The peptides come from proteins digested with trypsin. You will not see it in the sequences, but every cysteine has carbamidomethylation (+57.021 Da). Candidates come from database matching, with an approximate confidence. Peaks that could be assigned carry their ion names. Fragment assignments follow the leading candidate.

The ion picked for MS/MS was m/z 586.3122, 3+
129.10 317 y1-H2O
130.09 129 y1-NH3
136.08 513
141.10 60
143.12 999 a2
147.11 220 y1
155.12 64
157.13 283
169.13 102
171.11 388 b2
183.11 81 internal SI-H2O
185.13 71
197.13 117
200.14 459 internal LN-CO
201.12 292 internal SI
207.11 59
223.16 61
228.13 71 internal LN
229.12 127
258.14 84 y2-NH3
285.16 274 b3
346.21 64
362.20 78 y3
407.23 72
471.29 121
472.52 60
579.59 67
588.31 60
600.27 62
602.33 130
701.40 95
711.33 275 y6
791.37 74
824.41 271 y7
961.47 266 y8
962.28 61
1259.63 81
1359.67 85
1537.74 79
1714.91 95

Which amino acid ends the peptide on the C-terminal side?
K (lysine).

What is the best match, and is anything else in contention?
GLNITPSIHLSFDSQK (almost certain)

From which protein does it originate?
Chaperone protein HtpG (htpG, A0AAW9K7R7, Helicobacter pylori), residues 57 to 72.